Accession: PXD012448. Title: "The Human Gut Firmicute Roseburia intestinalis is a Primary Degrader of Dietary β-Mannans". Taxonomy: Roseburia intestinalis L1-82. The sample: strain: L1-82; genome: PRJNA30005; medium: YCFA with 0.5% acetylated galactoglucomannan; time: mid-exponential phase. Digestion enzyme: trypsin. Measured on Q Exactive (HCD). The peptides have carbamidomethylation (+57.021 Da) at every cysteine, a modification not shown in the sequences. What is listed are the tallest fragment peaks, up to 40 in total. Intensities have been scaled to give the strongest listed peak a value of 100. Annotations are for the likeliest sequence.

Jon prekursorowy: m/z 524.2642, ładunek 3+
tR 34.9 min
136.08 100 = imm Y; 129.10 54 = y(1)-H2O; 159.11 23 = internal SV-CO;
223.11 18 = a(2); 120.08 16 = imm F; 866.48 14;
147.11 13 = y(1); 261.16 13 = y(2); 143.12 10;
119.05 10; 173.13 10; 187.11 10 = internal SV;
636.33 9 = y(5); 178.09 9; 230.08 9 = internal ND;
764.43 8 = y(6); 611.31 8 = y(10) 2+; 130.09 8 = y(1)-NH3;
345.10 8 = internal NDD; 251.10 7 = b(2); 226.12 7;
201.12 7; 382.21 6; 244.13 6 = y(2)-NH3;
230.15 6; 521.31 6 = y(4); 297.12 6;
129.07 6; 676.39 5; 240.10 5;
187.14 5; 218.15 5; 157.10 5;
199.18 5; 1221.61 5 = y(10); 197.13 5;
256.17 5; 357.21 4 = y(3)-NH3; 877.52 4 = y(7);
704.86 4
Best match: YSVNDDIKDFLNK
Confidence: firm, 99%
Close rivals: none close
PTMs: none
Formula: C70H107N17O24
Precursor error: +2.1 ppm
Matched intensity: 71%
Cleavages seen: 8 of 12
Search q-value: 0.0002
From protein: RNA-binding protein KhpB (khpB, C7GCL1)
Residues: 57-69
Measured neutral mass: 1569.771 Da
Stretches of unproven order: Y1-S2, N4-D6, F10-L11